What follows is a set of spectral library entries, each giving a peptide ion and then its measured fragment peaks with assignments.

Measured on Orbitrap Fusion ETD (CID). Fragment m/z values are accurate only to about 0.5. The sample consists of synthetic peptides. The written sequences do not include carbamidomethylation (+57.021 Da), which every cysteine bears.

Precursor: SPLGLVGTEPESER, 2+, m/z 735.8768
1296.66,0.024 "b13";
1286.66,0.027 "y12";
1174.58,0.059 "y11 M+1";
1173.56,0.124 "y11";
1132.58,0.039;
1116.53,0.064 "y10";
1080.50,0.030 "b11";
1020.47,0.025;
1019.49,0.066;
1004.44,0.168 "y9 M+1";
1003.48,0.458 "y9";
985.53,0.038 "y9-H2O";
918.46,0.032;
906.41,0.023;
905.41,0.328 "y8 M+1";
904.43,1.000 "y8";
887.39,0.031;
886.38,0.054 "y8-H2O";
855.51,0.051 "b9 M+1";
854.47,0.154 "b9";
848.34,0.055 "y7 M+1";
847.37,0.192 "y7";
837.42,0.038 "b9-H2O M+1";
836.46,0.108 "b9-H2O";
772.40,0.033;
771.44,0.136;
747.36,0.039 "y6 M+1";
746.31,0.130 "y6";
728.16,0.052;
727.01,0.407 "p-H2O++";
725.46,0.044 "b8";
718.32,0.044;
717.54,0.028;
713.70,0.031;
708.33,0.029 "b8-H2O M+1";
707.41,0.059 "b8-H2O";
703.99,0.065;
700.40,0.037;
692.48,0.051 "y13++";
682.38,0.026;
643.94,0.041 "y12++";
634.94,0.026;
631.09,0.027;
624.40,0.061 "b7";
621.72,0.024;
618.31,0.075 "y5 M+1";
617.33,0.378 "y5";
606.40,0.069 "b7-H2O";
568.32,0.085 "b6 M+1";
567.33,0.356 "b6";
550.31,0.025 "b6-H2O M+1";
549.36,0.122 "b6-H2O";
539.38,0.107 "a6";
522.35,0.030;
469.23,0.030 "b5 M+1";
468.33,0.192 "b5";
450.25,0.071 "b5-H2O";
440.30,0.086 "a5";
433.28,0.045;
391.20,0.037 "y3";
355.20,0.042 "b4";
339.18,0.036;
298.23,0.028 "b3";
280.14,0.034 "b3-H2O"
Confidence: 99%

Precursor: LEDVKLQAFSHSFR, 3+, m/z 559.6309
979.51,0.021 "y8";
897.47,0.043 "b8";
851.47,0.035 "y7";
789.64,0.058;
783.40,0.037;
782.56,0.313 "y13++";
781.44,0.023 "y6 M+1";
780.39,0.052 "y6";
774.46,0.020;
773.70,0.072;
725.56,0.109;
724.70,0.295;
718.92,0.121;
718.10,1.000 "y12++";
709.11,0.098 "y12-H2O++";
707.82,0.021;
675.30,0.022;
661.33,0.035;
660.55,0.221 "y11++";
651.98,0.022;
651.13,0.037;
635.41,0.024;
634.47,0.041 "y5 M+1";
633.33,0.112 "y5";
611.95,0.024;
611.01,0.181 "y10++";
601.58,0.037;
590.35,0.022;
589.37,0.041;
553.57,0.170 "p-H2O+++";
551.29,0.025;
550.42,0.075;
548.18,0.131;
547.45,0.131;
546.55,0.149;
545.13,0.034;
544.26,0.032;
543.61,0.039;
542.23,0.042;
541.29,0.084;
540.50,0.025;
538.31,0.024;
533.35,0.026;
531.26,0.027;
529.97,0.021;
528.07,0.021;
522.15,0.094 "y13+++";
516.28,0.084;
508.81,0.028;
490.42,0.022 "y8++";
479.16,0.230 "y12+++";
473.06,0.047;
457.27,0.035 "b4";
451.01,0.054;
440.78,0.068;
429.27,0.035;
426.36,0.027 "y7++";
409.23,0.066 "y3";
358.13,0.078 "b3";
317.33,0.024;
273.84,0.036;
243.16,0.083 "b2";
229.11,0.028;
215.15,0.092 "a2"
Confidence: 99%

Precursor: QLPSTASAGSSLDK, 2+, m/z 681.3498
1215.62,0.026;
1122.40,0.020;
1121.52,0.304 "y12 M+1";
1120.54,0.697 "y12";
937.41,0.022 "y10 M+1";
936.52,0.042 "y10";
883.50,0.017;
875.53,0.016;
836.43,0.047 "y9 M+1";
835.40,0.193 "y9";
765.34,0.054 "y8 M+1";
764.35,0.238 "y8";
739.39,0.018 "b8-NH3";
721.37,0.049;
672.92,0.846;
672.29,1.000 "p-H2O++";
668.26,0.019 "b7-NH3";
663.99,0.174;
663.18,0.126;
660.50,0.024;
659.54,0.063;
658.65,0.043;
655.06,0.127;
654.03,0.033;
652.89,0.026;
650.88,0.028;
650.00,0.073;
649.02,0.166;
646.37,0.022;
645.47,0.021;
640.49,0.018;
637.30,0.021;
624.11,0.018;
617.25,0.018;
607.37,0.032 "y6 M+1";
606.32,0.155 "y6";
598.36,0.026 "b6";
596.19,0.017;
582.27,0.017 "b6-NH3 M+1";
581.27,0.044 "b6-NH3";
580.37,0.033 "b6-H2O";
575.25,0.019;
572.55,0.021;
564.12,0.035;
563.27,0.123;
560.89,0.838 "y12++";
553.19,0.026;
551.88,0.056;
549.34,0.038 "y5";
545.37,0.016;
543.06,0.043;
531.37,0.016;
527.32,0.029 "b5";
511.40,0.017;
510.44,0.028;
509.46,0.018;
492.32,0.049;
474.32,0.024;
462.33,0.039 "y4";
322.19,0.017 "b3-NH3";
262.21,0.019 "y2";
242.12,0.097 "b2";
224.08,0.021 "b2-H2O";
214.29,0.055 "a2"
Confidence: 99%

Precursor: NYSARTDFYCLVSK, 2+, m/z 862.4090
1578.60,0.143 "b13 M+1";
1577.63,0.147 "b13";
1492.61,0.199;
1491.64,0.508 "b12 M+1";
1490.64,0.618 "b12";
1393.54,0.091;
1392.53,0.199 "b11 M+1";
1391.59,0.289 "b11";
1281.68,0.090;
1280.53,0.164;
1279.48,0.194 "b10 M+1";
1278.50,0.241 "b10";
1187.47,0.107;
1119.43,0.184 "b9 M+1";
1118.47,0.264 "b9";
956.37,0.121 "b8 M+1";
955.42,0.216 "b8";
917.42,0.198 "y7 M+1";
916.47,0.370 "y7";
854.47,0.611;
853.68,1.000 "p-H2O++";
847.66,0.180;
845.44,0.380;
844.51,0.563;
841.42,0.312;
840.72,0.431;
839.69,0.130;
838.42,0.087;
835.53,0.157;
834.64,0.482;
833.20,0.087;
832.38,0.126;
831.57,0.231;
830.57,0.254;
827.21,0.092;
826.15,0.130;
820.49,0.131;
819.51,0.170;
818.47,0.149;
817.19,0.282;
813.37,0.090;
809.35,0.288 "b7 M+1";
808.38,0.531 "b7";
807.47,0.155;
806.59,0.090;
805.51,0.086 "y13++";
798.43,0.187;
789.52,0.100 "b13++";
777.45,0.114;
770.38,0.098;
769.33,0.138 "y6";
750.36,0.090;
732.34,0.104;
728.03,0.357;
727.24,0.464;
726.11,0.090;
723.68,0.099;
718.55,0.120;
697.38,0.106;
696.40,0.190;
687.56,0.143;
639.92,0.230 "b10++";
631.36,0.102;
606.24,0.153 "y5"
Confidence: 99%

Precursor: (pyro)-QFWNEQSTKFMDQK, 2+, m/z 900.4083
1653.68,0.051 "b13";
1526.64,0.508 "b12 M+1";
1525.59,1.000 "b12";
1508.59,0.056 "b12-NH3";
1411.57,0.043 "b11 M+1";
1410.61,0.083 "b11";
1280.65,0.047 "b10 M+1";
1279.55,0.105 "b10";
1261.53,0.049 "b10-H2O";
1241.53,0.075 "y10";
1113.54,0.048 "y9 M+1";
1112.48,0.133 "y9";
1096.55,0.066 "y9-NH3 M+1";
1095.50,0.143 "y9-NH3";
986.38,0.066;
985.47,0.098 "y8 M+1";
984.46,0.306 "y8";
967.43,0.054;
966.42,0.060 "y8-H2O";
949.44,0.039;
891.98,0.197;
891.23,0.220 "p-H2O++";
886.27,0.036;
885.33,0.041 "b7-H2O";
883.41,0.076;
882.52,0.321;
879.58,0.040;
878.72,0.080;
877.71,0.046;
872.21,0.045;
869.13,0.056;
868.24,0.071;
857.59,0.050;
856.45,0.056;
838.37,0.063;
836.52,0.058;
825.42,0.136;
821.39,0.036;
816.37,0.070 "b6";
799.30,0.054 "b6-NH3";
797.35,0.052 "y6 M+1";
796.40,0.114 "y6";
771.47,0.118 "y12++";
735.31,0.039;
726.44,0.062;
710.40,0.046;
689.27,0.105 "b5 M+1";
688.27,0.376 "b5";
678.42,0.104 "y11++";
669.33,0.086 "y5 M+1";
668.32,0.319 "y5";
623.31,0.043;
559.30,0.063 "b4";
541.23,0.037 "b4-H2O";
522.19,0.045;
521.26,0.082 "y4";
514.36,0.041;
445.18,0.055 "b3";
430.21,0.038;
390.17,0.072 "y3";
301.20,0.038;
275.22,0.115 "y2";
258.11,0.073 "y2-NH3";
257.16,0.041 "y2-H2O"
Confidence: 99%